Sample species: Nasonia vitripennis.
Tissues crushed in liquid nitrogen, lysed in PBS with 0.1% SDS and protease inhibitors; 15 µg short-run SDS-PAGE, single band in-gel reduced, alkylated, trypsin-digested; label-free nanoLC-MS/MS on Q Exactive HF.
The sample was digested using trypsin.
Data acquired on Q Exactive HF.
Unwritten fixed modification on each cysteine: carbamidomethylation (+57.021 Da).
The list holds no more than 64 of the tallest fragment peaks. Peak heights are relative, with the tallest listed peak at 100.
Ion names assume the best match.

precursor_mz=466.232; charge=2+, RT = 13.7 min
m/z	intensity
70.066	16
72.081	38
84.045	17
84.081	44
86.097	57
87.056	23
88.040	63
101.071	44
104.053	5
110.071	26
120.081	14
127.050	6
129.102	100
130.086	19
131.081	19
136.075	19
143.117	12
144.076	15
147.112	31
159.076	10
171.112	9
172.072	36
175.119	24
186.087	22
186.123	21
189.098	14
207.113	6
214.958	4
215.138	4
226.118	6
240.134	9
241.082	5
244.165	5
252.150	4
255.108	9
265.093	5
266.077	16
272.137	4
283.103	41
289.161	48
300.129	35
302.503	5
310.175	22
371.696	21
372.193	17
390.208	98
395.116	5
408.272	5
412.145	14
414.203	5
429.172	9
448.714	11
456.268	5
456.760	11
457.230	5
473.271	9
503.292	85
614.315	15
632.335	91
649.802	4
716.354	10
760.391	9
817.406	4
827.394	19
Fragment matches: 175.119 (y1 +R), 289.161 (y3 +GG), 390.208 (y4 +T), 503.292 (y5 +L), 252.150 (y5^2), 632.335 (y6 +E), 760.391 (y7 +Q), 172.072 (b2 +NG), 300.129 (b3 +Q), 429.172 (b4 +E), 371.696 (y7-18^2), 283.103 (b3-17), 412.145 (b4-17), 87.056 (a1), 144.076 (a2), 272.137 (a3), 457.230 (p-18^2), 131.081 (internal TG-28), 159.076 (internal TG), 186.087 (internal GQ), 215.138 (internal LT), 84.045 (immonium E-18), 86.097 (immonium L/I), 101.071 (immonium Q)
Plausible peptides:
* NGQELTGGR | 99%
Modified residues: none | Molecular formula: C36H62N14O15 | Calculated monoisotopic mass: 930.4519 Da